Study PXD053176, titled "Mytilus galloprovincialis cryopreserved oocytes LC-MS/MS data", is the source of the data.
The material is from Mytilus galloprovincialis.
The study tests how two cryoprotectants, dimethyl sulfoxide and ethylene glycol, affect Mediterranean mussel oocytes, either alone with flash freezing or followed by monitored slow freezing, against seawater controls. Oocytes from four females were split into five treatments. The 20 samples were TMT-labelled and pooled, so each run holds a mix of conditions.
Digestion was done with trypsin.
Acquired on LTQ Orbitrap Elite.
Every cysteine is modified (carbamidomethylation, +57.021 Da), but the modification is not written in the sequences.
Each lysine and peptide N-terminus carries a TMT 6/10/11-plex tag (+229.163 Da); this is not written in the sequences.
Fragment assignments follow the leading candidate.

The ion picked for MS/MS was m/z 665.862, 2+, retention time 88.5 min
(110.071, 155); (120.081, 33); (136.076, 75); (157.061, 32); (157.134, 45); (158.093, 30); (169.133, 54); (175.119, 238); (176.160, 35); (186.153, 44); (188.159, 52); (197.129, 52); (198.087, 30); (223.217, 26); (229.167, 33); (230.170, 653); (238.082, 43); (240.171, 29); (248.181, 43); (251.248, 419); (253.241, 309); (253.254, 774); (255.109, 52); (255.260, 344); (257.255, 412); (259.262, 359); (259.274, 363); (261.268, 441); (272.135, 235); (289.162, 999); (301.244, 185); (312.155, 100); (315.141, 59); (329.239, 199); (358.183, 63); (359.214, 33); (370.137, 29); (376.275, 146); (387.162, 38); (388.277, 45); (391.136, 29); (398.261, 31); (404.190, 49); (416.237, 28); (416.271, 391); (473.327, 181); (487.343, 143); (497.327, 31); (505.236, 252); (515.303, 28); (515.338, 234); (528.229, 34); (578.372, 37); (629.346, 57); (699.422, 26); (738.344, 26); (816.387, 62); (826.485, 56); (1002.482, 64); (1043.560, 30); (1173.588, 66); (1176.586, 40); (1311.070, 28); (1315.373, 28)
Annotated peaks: 175.12 [y1], 289.16 [y2], 404.19 [y3], 505.24 [y4], 816.39 [y7], 1002.48 [y9], 329.24 [b1], 416.27 [b2], 515.34 [b3], 826.49 [b6], 158.09 [y1-NH3], 272.14 [y2-NH3], 387.16 [y3-NH3], 398.26 [b2-H2O], 497.33 [b3-H2O], 301.24 [a1], 388.28 [a2], 487.34 [a3], 312.16 [PVD internal], 528.23 [PVDTN[Deamidated] internal], 230.17 [tag ion]
Best match: VSVPVDTN[Deamidated]NR
Assignment confidence: 0.99
Other possibilities: none close
Mods: deamidation on N8; Chemical formula: C53[13C]4H96N15[15N]O20; Calculated mass: 1329.7091 Da; Share of listed intensity explained: 44%; Cleavages seen: 7 of 9; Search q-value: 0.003; Protein's organism: Mytilus galloprovincialis; Observed mass: 1329.709 Da; Order taken from the database: P4-D6